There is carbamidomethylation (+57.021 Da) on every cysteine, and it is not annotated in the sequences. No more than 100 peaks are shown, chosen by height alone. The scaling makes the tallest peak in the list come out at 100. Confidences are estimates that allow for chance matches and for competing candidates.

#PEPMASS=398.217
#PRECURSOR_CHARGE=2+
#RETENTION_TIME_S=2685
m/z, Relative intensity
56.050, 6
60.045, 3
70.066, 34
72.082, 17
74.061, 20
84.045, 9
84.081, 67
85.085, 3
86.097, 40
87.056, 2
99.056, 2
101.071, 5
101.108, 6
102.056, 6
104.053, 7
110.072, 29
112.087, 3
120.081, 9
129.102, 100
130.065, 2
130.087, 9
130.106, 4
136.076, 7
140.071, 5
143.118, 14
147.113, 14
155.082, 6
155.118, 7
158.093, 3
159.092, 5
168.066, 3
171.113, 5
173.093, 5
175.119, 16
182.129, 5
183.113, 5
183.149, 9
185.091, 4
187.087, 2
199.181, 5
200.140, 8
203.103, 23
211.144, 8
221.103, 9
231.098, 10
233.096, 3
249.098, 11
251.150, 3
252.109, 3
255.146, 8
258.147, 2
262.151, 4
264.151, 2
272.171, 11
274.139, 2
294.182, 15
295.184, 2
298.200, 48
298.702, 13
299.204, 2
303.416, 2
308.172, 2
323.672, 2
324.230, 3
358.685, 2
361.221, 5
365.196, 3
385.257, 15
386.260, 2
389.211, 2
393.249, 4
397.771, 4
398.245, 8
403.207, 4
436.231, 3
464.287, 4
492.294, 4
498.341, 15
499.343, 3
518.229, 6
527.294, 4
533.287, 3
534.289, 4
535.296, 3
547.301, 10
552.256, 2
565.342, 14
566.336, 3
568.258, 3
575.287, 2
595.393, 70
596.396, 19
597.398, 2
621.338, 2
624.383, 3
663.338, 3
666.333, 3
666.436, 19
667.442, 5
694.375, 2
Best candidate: TETAVFK, probability 0.99
Mods: none; Elemental formula: C36H58N8O12; Share of listed intensity explained: 34%; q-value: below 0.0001; Precursor neutral mass: 794.419 Da; Order taken from the database: none
Fragment assignments:
72.082 Imm-V
74.061 a1
84.045 Imm-E-18
84.081 Imm-K-17
85.085 Imm-K-17 M+1
101.108 Imm-K
102.056 Imm-E
120.081 Imm-F
129.102 y1-18
130.087 y1-17
130.106 y1-18 M+1
147.113 y1
203.103 a2
231.098 b2
294.182 y2
295.184 y2 M+1
389.211 p-18^2+
393.249 y3
464.287 y4
694.375 y6

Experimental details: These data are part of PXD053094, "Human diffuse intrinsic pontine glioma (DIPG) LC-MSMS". organism=Homo sapiens. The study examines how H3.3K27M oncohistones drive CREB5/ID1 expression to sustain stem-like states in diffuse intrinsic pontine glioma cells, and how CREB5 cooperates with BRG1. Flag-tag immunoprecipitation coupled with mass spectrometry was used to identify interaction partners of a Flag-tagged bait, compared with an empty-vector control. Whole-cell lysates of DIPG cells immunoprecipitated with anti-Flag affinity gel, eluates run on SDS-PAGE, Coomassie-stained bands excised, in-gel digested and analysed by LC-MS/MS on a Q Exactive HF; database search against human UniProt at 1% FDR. Recorded for this sample: material: anti-Flag immunoprecipitate from whole-cell lysate; extract: Flag affinity pull-down, SDS-PAGE gel bands. The protease here was trypsin. MS instrument: Q Exactive HF | fragmentation: HCD.